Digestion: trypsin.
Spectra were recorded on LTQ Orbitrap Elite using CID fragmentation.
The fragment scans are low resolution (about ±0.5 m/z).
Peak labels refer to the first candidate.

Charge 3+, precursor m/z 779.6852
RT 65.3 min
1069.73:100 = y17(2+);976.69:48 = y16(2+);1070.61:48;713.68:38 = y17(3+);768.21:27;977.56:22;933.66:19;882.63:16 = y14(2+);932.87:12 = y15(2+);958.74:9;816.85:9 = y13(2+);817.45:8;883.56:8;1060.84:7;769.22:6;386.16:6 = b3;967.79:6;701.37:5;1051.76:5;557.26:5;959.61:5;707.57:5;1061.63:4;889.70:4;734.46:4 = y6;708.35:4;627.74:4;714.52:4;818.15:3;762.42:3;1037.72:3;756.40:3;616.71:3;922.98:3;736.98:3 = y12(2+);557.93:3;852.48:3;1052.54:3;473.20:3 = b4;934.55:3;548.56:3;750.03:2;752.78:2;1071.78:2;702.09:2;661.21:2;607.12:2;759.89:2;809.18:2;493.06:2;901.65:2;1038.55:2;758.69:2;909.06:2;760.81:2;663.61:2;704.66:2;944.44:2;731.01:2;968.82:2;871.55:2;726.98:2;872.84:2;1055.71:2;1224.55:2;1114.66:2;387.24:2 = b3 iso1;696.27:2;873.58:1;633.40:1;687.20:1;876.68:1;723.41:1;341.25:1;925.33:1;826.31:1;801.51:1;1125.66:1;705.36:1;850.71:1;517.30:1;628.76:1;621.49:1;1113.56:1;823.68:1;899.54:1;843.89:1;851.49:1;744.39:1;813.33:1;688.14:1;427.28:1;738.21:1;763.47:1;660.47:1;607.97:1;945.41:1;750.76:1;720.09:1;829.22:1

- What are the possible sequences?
  AQWSTMC[+57.0215]M[+15.9949]LVELHTQSQDR
Assignment confidence: very strong

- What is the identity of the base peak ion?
  m/z 1069.73 corresponds to y17(2+), i.e. the last 17 residues (WSTMCMLVELHTQSQDR), charge 2+.

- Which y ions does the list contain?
  y6, y12, y13, y14, y15, y16 and y17.